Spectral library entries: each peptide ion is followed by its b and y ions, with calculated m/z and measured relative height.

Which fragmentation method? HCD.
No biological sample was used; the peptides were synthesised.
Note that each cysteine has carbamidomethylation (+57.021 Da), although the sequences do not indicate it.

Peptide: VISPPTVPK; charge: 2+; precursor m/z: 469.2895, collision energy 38
[147.113] 207 = y(1)
[213.160] 507 = b(2)
[244.166] 999 = y(2)
[271.171] 57 = y(5)^2+
[300.192] 62 = b(3)
[319.697] 294 = y(6)^2+
[343.234] 156 = y(3)
[444.282] 42 = y(4)
[541.334] 498 = y(5)
[595.345] 33 = b(6)
[638.387] 619 = y(6)
[725.419] 408 = y(7)
[838.503] 15 = y(8)

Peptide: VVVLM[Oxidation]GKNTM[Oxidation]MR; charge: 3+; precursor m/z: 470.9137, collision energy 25
[175.119] 12 = y(1)
[199.144] 177 = b(2)
[227.101] 3 = y(3)^2+
[298.213] 15 = b(3)
[427.205] 18 = y(7)^2+
[453.195] 7 = y(3)
[500.722] 116 = y(8)^2+
[554.242] 8 = y(4)
[557.264] 211 = y(9)^2+
[606.799] 999 = y(10)^2+
[656.333] 247 = y(11)^2+
[668.285] 35 = y(5)
[796.380] 5 = y(6)
[853.402] 37 = y(7)
[1000.437] 11 = y(8)

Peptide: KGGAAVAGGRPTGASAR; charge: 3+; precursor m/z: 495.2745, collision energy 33
[175.119] 50 = y(1)
[186.124] 30 = b(2)
[243.145] 9 = b(3)
[314.182] 19 = b(4)
[330.177] 19 = y(7)^2+
[385.219] 16 = b(5)
[404.225] 8 = y(4)
[413.238] 34 = b(10)^2+
[436.738] 7 = y(9)^2+
[461.247] 18 = y(5)
[465.249] 59 = y(10)^2+
[500.768] 165 = y(11)^2+
[550.302] 123 = y(12)^2+
[562.294] 15 = y(6)
[585.821] 158 = y(13)^2+
[619.834] 15 = b(15)^2+
[621.339] 56 = y(14)^2+
[649.850] 236 = y(15)^2+
[655.352] 11 = b(16)^2+
[659.347] 89 = y(7)
[669.368] 18 = b(9)
[678.361] 999 = y(16)^2+

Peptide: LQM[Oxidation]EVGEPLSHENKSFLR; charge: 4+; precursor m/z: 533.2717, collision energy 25
[175.119] 24 = y(1)
[242.150] 126 = b(2)
[261.655] 8 = y(4)^2+
[288.203] 9 = y(2)
[382.724] 42 = y(6)^2+
[389.185] 31 = b(3)
[435.271] 23 = y(3)
[443.242] 814 = y(11)^3+
[505.263] 111 = y(13)^3+
[515.775] 54 = y(8)^2+
[518.228] 108 = b(4)
[522.303] 35 = y(4)
[538.286] 38 = y(14)^3+
[559.291] 166 = y(9)^2+
[581.300] 26 = y(15)^3+
[615.833] 95 = y(10)^2+
[617.296] 119 = b(5)
[619.298] 23 = b(11)^2+
[630.312] 199 = y(16)^3+
[664.359] 999 = y(11)^2+
[672.998] 34 = y(17)^3+
[674.318] 144 = b(6)
[728.881] 20 = y(12)^2+
[757.392] 184 = y(13)^2+
[803.360] 98 = b(7)
[806.926] 41 = y(14)^2+
[1117.575] 10 = y(9)